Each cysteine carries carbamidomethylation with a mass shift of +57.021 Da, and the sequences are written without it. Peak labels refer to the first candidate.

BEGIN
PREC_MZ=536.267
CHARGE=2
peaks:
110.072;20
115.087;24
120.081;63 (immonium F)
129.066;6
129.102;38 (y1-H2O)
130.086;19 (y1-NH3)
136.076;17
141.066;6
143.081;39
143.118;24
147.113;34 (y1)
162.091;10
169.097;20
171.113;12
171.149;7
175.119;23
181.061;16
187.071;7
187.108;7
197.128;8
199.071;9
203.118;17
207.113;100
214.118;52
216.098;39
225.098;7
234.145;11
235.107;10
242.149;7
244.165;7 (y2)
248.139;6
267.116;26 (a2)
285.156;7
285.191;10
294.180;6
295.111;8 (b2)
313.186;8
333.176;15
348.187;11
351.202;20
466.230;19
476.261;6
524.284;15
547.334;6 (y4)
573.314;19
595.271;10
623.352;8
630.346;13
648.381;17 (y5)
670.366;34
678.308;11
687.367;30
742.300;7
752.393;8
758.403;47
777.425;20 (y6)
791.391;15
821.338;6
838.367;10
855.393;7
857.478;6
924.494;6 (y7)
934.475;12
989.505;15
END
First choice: M(+15.99)FETFRPK (99%)
Modifications: oxidation on M1
Chemical formula: C49H74N12O13S
Intensity explained: 22%
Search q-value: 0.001
Residues whose order the peaks leave open: F5-R6

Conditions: Species in the dataset: Spodoptera frugiperda and Trichoplusia ni. Sample conditions: strain: Sf21; material: cells; extract: tryptic peptides, high pH reversed-phase prefractionated; method: MaxQuant Andromeda peak list, HCD FTMS. Digestion: trypsin. Fragments with a clear isotope pattern were recalculated as singly charged ions.